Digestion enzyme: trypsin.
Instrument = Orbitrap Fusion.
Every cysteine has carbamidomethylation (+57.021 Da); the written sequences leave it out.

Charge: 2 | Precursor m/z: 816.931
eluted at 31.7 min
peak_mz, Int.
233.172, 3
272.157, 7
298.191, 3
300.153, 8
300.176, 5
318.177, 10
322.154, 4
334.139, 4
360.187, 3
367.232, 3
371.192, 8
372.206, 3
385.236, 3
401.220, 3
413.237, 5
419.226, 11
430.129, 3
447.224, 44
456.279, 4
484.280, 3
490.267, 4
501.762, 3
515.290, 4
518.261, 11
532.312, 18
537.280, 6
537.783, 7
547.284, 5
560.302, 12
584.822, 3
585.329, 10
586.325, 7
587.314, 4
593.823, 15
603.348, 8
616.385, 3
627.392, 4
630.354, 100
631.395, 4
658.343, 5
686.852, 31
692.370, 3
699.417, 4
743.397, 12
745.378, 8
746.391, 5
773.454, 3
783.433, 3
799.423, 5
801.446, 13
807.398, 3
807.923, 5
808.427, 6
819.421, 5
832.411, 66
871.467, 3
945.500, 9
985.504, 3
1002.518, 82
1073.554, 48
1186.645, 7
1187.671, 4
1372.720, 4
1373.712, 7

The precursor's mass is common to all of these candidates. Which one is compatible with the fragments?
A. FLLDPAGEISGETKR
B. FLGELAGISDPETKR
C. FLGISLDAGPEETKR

Option B: FLGELAGISDPETKR. Compare the matched b and y ions: 4 for A, 17 for B and 5 for C.

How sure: 99%
Assigned peaks:
* 300.15 = internal LGE
* 318.18 = b3
* 371.19 = internal GELA
* 413.24 = internal LGEL
* 419.23 = a4
* 447.22 = b4
* 501.76 = y9²⁺
* 515.29 = y4-H2O
* 532.31 = a5
* 537.28 = y10²⁺
* 537.78 = y10²⁺ iso1
* 560.30 = b5
* 584.82 = y11-H2O²⁺
* 593.82 = y11²⁺
* 630.35 = y5
* 658.34 = y12²⁺
* 686.85 = y13²⁺
* 743.40 = y14²⁺
* 745.38 = y6
* 773.45 = a8
* 783.43 = b8-H2O
* 801.45 = b8
* 807.92 = parent-H2O²⁺
* 808.43 = parent-H2O²⁺ iso1
* 832.41 = y7
* 945.50 = y8
* 985.50 = b10-H2O
* 1002.52 = y9
* 1073.55 = y10
* 1186.65 = y11